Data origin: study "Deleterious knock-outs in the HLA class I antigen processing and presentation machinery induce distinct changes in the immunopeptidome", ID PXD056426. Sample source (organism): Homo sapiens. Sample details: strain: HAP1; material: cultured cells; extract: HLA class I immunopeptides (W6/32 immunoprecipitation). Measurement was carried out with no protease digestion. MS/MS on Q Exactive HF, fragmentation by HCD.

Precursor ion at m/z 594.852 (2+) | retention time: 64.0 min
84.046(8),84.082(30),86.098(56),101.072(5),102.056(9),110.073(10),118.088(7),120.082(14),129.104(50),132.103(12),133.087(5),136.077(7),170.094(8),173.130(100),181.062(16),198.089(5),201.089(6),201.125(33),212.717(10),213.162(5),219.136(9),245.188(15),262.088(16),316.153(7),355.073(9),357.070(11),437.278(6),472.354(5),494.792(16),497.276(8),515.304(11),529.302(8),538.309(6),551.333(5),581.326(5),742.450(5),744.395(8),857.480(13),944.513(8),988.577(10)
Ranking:
1. SLDDSAKKVLL | 99%
Molecular formula: C52H93N13O18
Monoisotopic mass: 1187.6762 Da
From protein: Signal peptidase complex subunit 2 (SPCS2, Q15005)
Protein positions: 59-69
Organism: Homo sapiens
Observed mass: 1187.689 Da
Order not shown by the fragments: D4-K7, K8-V9
Ion assignments:
173.130,a2
86.098,imm L/I
201.125,b2
84.082,imm K-NH3
494.792,y9^2
245.188,y2
132.103,y1
988.577,y9
529.302,b10^2
944.513,b9
316.153,b3
437.278,y8^2
472.354,y4
213.162,VL internal
551.333,y10^2